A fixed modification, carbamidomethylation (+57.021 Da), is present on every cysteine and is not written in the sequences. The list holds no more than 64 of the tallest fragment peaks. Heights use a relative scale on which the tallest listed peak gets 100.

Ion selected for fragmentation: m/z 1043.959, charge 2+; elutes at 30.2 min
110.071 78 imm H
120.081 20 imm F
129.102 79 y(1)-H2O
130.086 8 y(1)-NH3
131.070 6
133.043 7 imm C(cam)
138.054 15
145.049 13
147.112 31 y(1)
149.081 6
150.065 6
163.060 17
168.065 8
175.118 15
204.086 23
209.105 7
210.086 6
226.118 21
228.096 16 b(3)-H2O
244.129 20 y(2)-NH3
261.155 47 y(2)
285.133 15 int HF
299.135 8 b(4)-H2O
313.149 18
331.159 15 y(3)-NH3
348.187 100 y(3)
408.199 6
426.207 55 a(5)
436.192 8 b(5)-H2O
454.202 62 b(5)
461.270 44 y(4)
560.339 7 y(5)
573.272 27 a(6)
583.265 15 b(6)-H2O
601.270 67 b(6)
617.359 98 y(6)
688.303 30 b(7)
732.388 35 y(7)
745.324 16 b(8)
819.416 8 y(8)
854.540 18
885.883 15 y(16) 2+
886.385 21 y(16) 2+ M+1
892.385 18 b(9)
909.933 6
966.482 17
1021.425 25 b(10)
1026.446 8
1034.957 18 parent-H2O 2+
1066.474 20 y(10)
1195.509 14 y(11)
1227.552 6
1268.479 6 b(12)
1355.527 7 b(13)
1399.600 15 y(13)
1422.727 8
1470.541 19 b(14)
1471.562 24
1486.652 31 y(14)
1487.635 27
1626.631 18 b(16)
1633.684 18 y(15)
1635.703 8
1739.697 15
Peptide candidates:
#1 GSTAHFSGFESCSN(deam)GVISNK, confident, 99%
Formula: C87H131N25O33S | Calculated mass: 2085.9062 Da | Protein match: Ran-binding protein 9 (RANBP9, Q96S59) | Measured neutral mass: 2085.903 Da

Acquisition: Biological source: Homo sapiens. Fragmentation method: HCD.